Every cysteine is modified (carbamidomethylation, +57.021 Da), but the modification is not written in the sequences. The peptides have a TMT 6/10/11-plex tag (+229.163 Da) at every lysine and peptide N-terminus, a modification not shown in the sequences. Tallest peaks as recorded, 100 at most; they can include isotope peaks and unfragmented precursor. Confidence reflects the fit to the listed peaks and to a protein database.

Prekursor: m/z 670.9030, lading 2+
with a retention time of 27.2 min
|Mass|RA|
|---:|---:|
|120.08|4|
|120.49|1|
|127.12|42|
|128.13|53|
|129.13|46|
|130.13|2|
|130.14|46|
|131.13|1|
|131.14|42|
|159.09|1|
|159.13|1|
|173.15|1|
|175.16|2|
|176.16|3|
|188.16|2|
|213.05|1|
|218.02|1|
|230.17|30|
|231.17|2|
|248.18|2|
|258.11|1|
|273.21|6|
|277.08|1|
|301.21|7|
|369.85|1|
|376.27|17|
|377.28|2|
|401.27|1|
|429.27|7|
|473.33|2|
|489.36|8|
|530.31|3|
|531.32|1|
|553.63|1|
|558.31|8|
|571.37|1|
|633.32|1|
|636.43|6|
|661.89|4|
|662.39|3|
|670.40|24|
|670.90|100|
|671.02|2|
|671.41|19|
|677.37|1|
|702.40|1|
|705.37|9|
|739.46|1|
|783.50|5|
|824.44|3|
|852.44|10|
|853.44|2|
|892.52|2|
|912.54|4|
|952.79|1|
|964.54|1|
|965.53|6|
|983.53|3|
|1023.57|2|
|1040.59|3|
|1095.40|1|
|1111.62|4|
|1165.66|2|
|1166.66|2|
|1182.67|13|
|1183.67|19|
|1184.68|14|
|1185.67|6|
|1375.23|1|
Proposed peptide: AQEFFLK, almost certain
Mods: only the fixed ones
Molecular formula: C59[13C]8H103N11[15N]2O15
Monoisotopic mass: 1339.7906 Da
Precursor mass error: +0.7 ppm
Bond coverage: 6 of 6
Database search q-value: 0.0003
From protein: WD repeat-containing protein 91 (WDR91, Q5ZLL7)
Residues: 108-114
Neutral mass: 1339.791 Da
Residues whose order the peaks leave open: none
Ions assigned:
m/z 376.27: y1 +K
m/z 489.36: y2 +L
m/z 636.43: y3 +F
m/z 783.50: y4 +F
m/z 912.54: y5 +E
m/z 1040.59: y6 +Q
m/z 301.21: b1 +A
m/z 429.27: b2 +Q
m/z 558.31: b3 +E
m/z 705.37: b4 +F
m/z 852.44: b5 +F
m/z 965.53: b6 +L
m/z 1023.57: y6-NH3
m/z 273.21: a1
m/z 401.27: a2
m/z 530.31: a3
m/z 661.89: precursor-H2O^2
m/z 670.90: precursor^2
m/z 258.11: int. QE
m/z 120.08: imm F
m/z 230.17: whole tag
m/z 127.12: reporter ion
m/z 128.13: reporter ion
m/z 129.13: reporter ion
m/z 130.13: reporter ion
m/z 130.14: reporter ion
m/z 131.14: reporter ion
m/z 231.17: whole tag+i
m/z 377.28: y1+i
m/z 531.32: a3+i
m/z 662.39: precursor-H2O^2+i
m/z 671.41: precursor^2+i
m/z 853.44: b5+i

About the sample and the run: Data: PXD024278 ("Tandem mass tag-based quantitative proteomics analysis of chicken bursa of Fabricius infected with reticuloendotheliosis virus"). Origin (species): Gallus gallus. The sample: strain: specific-pathogen-free chicken; material: bursa of Fabricius; fraction: 8. Digestion of the proteins employed trypsin. The instrument was Q Exactive Plus, and the fragmentation method was HCD.